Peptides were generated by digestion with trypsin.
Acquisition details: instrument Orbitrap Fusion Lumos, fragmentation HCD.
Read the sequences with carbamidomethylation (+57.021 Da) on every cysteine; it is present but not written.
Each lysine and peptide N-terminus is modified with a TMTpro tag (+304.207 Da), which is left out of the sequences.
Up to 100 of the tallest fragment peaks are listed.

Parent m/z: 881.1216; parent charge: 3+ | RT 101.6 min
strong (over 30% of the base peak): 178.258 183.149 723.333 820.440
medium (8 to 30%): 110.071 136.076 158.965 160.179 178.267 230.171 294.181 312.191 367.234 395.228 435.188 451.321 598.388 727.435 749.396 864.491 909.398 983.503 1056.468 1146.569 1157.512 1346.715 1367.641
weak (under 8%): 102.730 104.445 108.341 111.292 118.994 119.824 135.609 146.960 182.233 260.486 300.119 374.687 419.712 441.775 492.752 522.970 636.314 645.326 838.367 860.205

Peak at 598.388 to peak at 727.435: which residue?
The spacing of 129.047 matches glutamate (E), whose residue mass is 129.043.

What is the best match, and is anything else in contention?
DESLAYYIENQFHEFK (99%)

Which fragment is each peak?
y(1) at 451.321, y(2) at 598.388, y(3) at 727.435, y(4) at 864.491, b(3) at 636.314, b(4) at 749.396, b(5) at 820.440, b(6) at 983.503, b(7) at 1146.569, imm. H at 110.071, imm. Y at 136.076

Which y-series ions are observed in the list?
y1, y2, y3 and y4.

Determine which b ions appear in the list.
b3, b4, b5, b6 and b7.

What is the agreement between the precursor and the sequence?
A theoretical m/z of 881.1192 puts the error at +2.7 ppm.

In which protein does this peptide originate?
Transferrin receptor protein 1 (Tfrc, Q62351), residues 164 to 179.